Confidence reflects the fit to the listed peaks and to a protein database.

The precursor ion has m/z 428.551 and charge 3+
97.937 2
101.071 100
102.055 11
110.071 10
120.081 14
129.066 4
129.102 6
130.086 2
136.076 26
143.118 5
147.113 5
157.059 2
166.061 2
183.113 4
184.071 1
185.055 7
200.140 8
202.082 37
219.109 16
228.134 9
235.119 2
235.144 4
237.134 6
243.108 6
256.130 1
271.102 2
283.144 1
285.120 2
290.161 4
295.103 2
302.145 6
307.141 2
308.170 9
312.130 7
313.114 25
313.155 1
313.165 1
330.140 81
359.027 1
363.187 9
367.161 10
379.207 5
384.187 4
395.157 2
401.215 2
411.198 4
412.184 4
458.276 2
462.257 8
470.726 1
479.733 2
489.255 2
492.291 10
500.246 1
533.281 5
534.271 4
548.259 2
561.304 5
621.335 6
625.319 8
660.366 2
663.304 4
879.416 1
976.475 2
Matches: {"AVHPEEELRGF": "90%"}
Modified residues: none
Chemical formula: C57H86N16O18
Calculated monoisotopic mass: 1282.6306 Da
Intensity explained: 16%
Species: Nematostella vectensis
Neutral mass: 1282.631 Da
Termini: one end was not made by the enzyme
Residues whose order the peaks leave open: A1-H3, R9-F11
Peak assignments: {"379.207": "y3+ +RGF", "492.291": "y4+ +L", "621.335": "y5+ +E", "879.416": "y7+ +EE", "976.475": "y8+ +P", "308.170": "b3+ +AVH", "534.271": "b5+ +PE", "663.304": "b6+ +E", "479.733": "y8-H2O++", "548.259": "y9-H2O++", "290.161": "b3-H2O+", "143.118": "a2+", "102.055": "imm(E)", "110.071": "imm(H)", "120.081": "imm(F)"}

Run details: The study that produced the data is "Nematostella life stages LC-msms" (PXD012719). Source species: Nematostella vectensis. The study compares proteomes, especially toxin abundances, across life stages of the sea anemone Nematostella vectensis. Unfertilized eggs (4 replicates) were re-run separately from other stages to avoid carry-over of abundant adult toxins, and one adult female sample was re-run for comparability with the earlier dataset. Enzyme used for proteolysis: trypsin. Fragment spectra were generated by HCD and measured on Q Exactive.